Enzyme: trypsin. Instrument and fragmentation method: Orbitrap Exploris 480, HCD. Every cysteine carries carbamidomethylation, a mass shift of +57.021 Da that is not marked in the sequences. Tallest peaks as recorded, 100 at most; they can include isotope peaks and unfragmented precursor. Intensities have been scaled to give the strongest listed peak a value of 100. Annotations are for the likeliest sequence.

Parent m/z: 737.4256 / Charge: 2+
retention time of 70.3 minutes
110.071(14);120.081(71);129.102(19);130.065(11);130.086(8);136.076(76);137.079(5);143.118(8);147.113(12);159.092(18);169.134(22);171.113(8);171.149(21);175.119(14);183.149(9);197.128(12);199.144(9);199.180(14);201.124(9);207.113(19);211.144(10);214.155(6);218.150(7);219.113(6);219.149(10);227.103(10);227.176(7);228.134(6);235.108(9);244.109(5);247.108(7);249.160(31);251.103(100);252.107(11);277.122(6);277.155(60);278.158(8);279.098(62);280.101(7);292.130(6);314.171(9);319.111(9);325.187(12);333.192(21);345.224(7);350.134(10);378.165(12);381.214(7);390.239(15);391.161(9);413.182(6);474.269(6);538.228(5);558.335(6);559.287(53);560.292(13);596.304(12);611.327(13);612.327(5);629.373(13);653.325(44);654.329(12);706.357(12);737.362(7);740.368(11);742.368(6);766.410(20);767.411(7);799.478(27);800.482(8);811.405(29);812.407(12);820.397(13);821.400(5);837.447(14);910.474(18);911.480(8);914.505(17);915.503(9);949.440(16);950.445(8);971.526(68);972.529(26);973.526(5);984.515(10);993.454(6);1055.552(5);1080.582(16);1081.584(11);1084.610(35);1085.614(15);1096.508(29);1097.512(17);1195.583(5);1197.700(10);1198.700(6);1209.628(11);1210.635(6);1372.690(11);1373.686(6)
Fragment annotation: 136.076 imm. Y; 137.079 imm. Y 13C; 175.119 y1; 249.160 a2; 277.155 b2; 278.158 b2 13C; 390.239 b3; 558.335 y6; 629.373 y7; 799.478 y9; 800.482 y9 13C; 914.505 y10; 915.503 y10 13C; 971.526 y11; 972.529 y11 13C; 973.526 y11 13C2; 1084.610 y12; 1085.614 y12 13C; 1197.700 y13; 1198.700 y13 13C
What it could be: {"YLIIGN(+0.98)GIAGLAAAR": "99%"}
Elemental formula: C67H112N18O19; Monoisotopic mass: 1472.8351 Da; Mass error: +1.0 ppm; Residues whose order the peaks leave open: Y1-L2, G7-I8, G10-A14